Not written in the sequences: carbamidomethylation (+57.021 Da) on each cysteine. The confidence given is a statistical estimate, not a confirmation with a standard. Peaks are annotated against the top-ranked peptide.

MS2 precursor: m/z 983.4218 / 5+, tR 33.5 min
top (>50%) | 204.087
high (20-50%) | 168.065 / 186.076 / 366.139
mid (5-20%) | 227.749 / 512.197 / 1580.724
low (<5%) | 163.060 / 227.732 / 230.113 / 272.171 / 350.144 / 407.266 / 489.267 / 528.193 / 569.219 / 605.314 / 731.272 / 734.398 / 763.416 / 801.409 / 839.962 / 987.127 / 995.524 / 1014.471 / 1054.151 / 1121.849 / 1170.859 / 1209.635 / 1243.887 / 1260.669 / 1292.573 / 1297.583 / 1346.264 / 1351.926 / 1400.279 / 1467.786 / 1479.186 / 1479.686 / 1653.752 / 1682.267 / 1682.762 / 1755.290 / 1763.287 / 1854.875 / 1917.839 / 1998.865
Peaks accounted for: none made
Leading candidate: unidentified
Measured neutral mass: 4912.073 Da

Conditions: Proteins were digested with trypsin. Tandem mass spectra were obtained by HCD.